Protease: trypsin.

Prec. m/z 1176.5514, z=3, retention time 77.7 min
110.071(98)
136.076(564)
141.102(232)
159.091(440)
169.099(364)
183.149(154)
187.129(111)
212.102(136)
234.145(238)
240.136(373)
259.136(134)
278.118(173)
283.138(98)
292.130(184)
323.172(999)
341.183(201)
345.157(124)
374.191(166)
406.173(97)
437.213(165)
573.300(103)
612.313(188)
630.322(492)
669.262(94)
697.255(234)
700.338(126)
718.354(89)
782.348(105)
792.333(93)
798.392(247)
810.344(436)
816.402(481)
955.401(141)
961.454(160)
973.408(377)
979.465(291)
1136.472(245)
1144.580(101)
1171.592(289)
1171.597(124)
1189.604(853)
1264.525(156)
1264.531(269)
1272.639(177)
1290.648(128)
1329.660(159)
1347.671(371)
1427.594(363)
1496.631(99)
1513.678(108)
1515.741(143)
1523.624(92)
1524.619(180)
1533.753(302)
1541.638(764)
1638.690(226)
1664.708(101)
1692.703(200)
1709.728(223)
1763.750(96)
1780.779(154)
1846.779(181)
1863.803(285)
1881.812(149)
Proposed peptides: no confident match
Precursor neutral mass: 3526.632 Da